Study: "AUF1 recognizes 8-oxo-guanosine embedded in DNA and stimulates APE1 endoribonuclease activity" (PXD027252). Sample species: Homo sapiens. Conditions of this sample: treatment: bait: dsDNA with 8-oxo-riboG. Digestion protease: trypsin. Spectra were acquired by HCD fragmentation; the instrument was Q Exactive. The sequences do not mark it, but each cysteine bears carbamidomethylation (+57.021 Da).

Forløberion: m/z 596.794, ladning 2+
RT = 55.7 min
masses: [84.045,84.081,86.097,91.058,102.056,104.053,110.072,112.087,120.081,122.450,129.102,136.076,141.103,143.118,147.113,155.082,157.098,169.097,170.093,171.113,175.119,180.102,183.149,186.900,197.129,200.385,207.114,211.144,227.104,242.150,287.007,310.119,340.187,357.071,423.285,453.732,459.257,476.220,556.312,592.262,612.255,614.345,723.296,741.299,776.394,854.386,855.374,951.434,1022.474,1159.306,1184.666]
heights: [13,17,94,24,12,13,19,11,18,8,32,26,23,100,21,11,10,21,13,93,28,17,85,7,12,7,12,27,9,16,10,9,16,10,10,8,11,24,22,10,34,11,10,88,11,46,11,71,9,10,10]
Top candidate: GLAPIECYNR 99%
Modifications: only the fixed ones | Backbone bonds with an ion: 6 of 9 | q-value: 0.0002 | Taxon: Homo sapiens
Ion assignments: 84.045 immonium E-H2O | 86.097 immonium L/I | 102.056 immonium E | 112.087 immonium R-NH3 | 136.076 immonium Y | 141.103 internal AP-CO | 143.118 a2+ | 169.097 internal AP | 171.113 b2+ | 175.119 y1+ | 183.149 internal PI-CO | 211.144 internal PI | 242.150 b3+ | 340.187 internal PIE | 476.220 y7++ | 612.255 y4+ | 723.296 y5-H2O+ | 741.299 y5+ | 854.386 y6+ | 951.434 y7+ | 1022.474 y8+